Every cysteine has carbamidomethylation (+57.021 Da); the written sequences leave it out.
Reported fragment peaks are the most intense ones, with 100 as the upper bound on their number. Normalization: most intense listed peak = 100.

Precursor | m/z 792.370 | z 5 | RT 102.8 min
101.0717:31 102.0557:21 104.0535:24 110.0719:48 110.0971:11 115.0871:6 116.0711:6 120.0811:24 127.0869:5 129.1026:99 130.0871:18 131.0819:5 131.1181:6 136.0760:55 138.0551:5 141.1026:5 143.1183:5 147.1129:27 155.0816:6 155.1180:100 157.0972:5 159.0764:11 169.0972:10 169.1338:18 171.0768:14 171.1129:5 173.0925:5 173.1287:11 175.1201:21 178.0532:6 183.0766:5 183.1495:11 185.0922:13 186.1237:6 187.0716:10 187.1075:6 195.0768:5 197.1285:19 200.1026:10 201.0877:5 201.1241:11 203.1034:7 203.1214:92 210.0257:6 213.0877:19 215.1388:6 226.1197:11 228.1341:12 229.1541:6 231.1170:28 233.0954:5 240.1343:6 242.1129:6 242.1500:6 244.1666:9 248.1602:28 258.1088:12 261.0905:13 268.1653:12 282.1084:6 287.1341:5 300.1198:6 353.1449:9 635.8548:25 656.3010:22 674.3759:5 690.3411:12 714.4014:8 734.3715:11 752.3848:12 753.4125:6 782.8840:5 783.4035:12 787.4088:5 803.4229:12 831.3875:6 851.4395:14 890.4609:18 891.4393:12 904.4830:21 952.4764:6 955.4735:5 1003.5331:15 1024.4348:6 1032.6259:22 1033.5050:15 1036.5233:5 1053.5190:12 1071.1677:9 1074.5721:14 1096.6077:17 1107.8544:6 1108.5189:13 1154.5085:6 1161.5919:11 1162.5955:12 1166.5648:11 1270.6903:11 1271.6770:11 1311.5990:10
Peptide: VMETSAQSSGDHQEQHVSVQEMQELKETLNQAETK as its M+1 isotope (confidence 75%); alternatively VMETSAQ[Deamidated]SSGDHQEQHVSVQEMQELKETLNQAETK (confidence 5%); alternatively something unlisted (confidence 20%)
Precursor neutral mass: 3956.814 Da (M+1 peak)
Assignments, assuming the first: 147.1129 (y1 +K) | 248.1602 (y2 +T) | 690.3411 (y6) | 803.4229 (y7 +L) | 904.4830 (y8 +T) | 1033.5050 (y9 +E) | 1161.5919 (y10 +K) | 1053.5190 (y18(2+)) | 955.4735 (y24(3+)) | 231.1170 (b2 +VM) | 129.1026 (y1-H2O) | 130.0871 (y1-NH3) | 116.0711 (y2-NH3(2+)) | 1162.5955 (y20-H2O(2+)) | 203.1214 (a2) | 287.1341 (int. SAQ) | 101.0717 (imm Q) | 102.0557 (imm E) | 104.0535 (imm M) | 110.0719 (imm H)

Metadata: Sample from Homo sapiens. Experimental condition: material: peripheral blood mononuclear cells; treatment: untreated control; extract: nuclear proteins; method: Q Exactive LC-MS/MS. Digestion enzyme: trypsin. Fragmentation type: HCD.